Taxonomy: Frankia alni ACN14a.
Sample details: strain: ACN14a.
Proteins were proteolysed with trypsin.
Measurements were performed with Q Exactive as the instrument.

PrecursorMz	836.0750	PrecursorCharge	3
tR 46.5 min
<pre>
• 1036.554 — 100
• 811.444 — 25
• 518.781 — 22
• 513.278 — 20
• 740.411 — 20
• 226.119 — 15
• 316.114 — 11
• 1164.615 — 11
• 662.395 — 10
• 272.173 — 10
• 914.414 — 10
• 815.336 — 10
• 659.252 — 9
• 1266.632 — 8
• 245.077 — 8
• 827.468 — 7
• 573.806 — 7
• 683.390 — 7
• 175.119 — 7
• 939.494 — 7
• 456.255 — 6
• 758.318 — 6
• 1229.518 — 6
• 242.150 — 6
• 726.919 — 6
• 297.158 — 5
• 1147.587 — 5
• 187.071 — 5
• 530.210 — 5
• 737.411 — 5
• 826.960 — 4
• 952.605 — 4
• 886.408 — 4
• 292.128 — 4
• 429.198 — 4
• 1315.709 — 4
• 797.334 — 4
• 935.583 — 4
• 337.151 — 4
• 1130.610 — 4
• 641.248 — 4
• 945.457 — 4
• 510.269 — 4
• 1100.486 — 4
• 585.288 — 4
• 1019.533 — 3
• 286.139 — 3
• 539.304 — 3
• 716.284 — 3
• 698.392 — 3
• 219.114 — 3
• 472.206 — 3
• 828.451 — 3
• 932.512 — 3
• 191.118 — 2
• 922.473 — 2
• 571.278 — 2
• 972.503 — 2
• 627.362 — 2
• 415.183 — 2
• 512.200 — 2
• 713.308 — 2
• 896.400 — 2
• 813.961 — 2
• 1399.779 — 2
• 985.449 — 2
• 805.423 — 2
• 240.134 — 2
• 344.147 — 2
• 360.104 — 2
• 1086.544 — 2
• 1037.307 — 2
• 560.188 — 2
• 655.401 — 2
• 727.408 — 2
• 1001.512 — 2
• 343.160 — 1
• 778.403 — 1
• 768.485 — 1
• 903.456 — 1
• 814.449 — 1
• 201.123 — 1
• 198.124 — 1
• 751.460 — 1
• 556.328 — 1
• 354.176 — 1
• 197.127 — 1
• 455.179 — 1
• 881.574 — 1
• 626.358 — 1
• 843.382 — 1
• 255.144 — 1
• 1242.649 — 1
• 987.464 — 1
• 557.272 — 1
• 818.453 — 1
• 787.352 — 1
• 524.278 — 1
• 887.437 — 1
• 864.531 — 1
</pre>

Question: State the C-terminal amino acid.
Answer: R (arginine).

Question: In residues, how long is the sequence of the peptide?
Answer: Residue count: 25.

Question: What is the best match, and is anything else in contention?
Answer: VADEDEVGVADEIQPQAGGIGPSPR, probability 0.99

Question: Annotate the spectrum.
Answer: 175.12 is y1 | 272.17 is y2 | 456.26 is y4 | 513.28 is y5 | 626.36 is y6 | 683.39 is y7 | 740.41 is y8 | 811.44 is y9 | 939.49 is y10 | 1036.55 is y11 | 518.78 is y11++ | 1164.62 is y12 | 286.14 is b3 | 415.18 is b4 | 530.21 is b5 | 659.25 is b6 | 758.32 is b7 | 815.34 is b8 | 914.41 is b9 | 985.45 is b10 | 1100.49 is b11 | 1229.52 is b12 | 255.14 is y2-NH3 | 922.47 is y10-NH3 | 1019.53 is y11-NH3 | 510.27 is y11-NH3++ | 1147.59 is y12-NH3 | 573.81 is y12-H2O++ | 512.20 is b5-H2O | 641.25 is b6-H2O | 797.33 is b8-H2O | 896.40 is b9-H2O | 787.35 is a8 | 187.07 is internal AD | 198.12 is internal QP-CO | 226.12 is internal QP | 242.15 is internal IQ | 245.08 is internal DE | 297.16 is internal PQA | 316.11 is internal ADE | 343.16 is internal GVAD | 344.15 is internal DEV | 354.18 is internal QPQ | 360.10 is internal DED | 429.20 is internal ADEI
Probably mixed in: AFEGTNVALLVGARPR, 2+, precursor 835.97. Ions: 219.11 is b2 | 556.33 is y5 | 655.40 is y6 | 768.49 is y7 | 881.57 is y8 | 903.46 is b9 | 952.61 is y9 | 1399.78 is b14